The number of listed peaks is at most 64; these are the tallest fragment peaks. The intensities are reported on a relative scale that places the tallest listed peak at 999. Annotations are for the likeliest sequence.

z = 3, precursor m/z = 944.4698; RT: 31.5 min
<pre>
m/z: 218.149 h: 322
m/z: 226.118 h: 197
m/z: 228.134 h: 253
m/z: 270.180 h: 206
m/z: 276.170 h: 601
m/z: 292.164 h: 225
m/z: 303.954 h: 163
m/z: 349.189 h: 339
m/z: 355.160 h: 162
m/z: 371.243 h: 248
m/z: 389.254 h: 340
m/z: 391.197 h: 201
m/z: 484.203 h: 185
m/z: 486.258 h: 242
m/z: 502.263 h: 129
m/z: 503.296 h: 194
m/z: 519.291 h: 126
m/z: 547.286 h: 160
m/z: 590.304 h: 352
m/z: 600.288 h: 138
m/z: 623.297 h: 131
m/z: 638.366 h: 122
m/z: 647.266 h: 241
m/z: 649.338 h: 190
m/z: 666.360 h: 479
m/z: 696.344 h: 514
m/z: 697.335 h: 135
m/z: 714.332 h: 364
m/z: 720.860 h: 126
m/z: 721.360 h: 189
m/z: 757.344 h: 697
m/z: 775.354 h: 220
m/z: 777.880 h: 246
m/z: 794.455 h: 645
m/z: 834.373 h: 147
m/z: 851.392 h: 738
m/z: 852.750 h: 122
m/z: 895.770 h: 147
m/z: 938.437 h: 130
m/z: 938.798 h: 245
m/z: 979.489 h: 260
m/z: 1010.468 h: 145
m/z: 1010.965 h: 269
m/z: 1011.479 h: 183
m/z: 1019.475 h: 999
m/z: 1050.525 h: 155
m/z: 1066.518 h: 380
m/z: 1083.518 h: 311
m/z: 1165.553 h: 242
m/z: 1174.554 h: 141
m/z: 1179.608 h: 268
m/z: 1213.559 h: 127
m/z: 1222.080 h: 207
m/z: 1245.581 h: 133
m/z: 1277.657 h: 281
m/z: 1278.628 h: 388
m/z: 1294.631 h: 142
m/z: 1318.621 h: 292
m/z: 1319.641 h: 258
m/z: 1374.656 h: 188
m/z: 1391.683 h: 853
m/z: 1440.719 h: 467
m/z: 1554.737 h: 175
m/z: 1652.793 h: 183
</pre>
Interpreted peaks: y2 +AK = 218.149; y3 +M = 349.189; y5 +NH = 600.288; y6 +N = 714.332; y7 +H = 851.392; y8 +K = 979.489; y9 +S = 1066.518; y10 +L = 1179.608; y10^2 = 590.304; y11 +D = 1294.631; y12 +P = 1391.683; y12^2 = 696.344; y13 +Y = 1554.737; y13^2 = 777.880; y17^2 = 1019.475; y18^2 +K = 1083.518; y20^2 +NY = 1222.080; y21^2 +L = 1278.628; y21^3 = 852.750; b2 +FK = 276.170; b3 +L = 389.254; b4 +N = 503.296; b5 +Y = 666.360; b6 +K = 794.455; b10 = 1277.657; b11 +Y = 1440.719; b11^2 = 720.860; b13 +PD = 1652.793; y7-NH3 = 834.373; y12-NH3 = 1374.656; y17-H2O^2 = 1010.468; y17-NH3^2 = 1010.965; y20-NH3^2 = 1213.559; b3-H2O = 371.243; b5-NH3 = 649.338; b17-H2O^2 = 1050.525; a5 = 638.366; precursor-NH3^3 = 938.798; int PQ = 226.118; int LN = 228.134; int YK = 292.164; int PQE = 355.160; int LNY = 391.197; int PQEE = 484.203; int KLNY = 519.291; int PQEEY = 647.266; b11^2 M+1 = 721.360
Putative peptide: FKLNYKPQEEYPDLSKHNNHMAK (confidence 99%)
Molecular formula: C127H191N35O37S
Calculated mass: 2830.3861 Da
Bonds covered: 16 of 22
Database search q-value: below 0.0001
From protein: Creatine kinase M-type (Ckm, P07310)
Residues: 10-32
Organism: Mus musculus
Measured neutral mass: 2830.388 Da
Stretches of unproven order: F1-K2, P7-E10, N19-H20, A22-K23

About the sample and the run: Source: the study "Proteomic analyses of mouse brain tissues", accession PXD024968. Source organism: Mus musculus. Proteins were cut into peptides with trypsin. The spectra come from Q Exactive HF, and fragmentation was by HCD.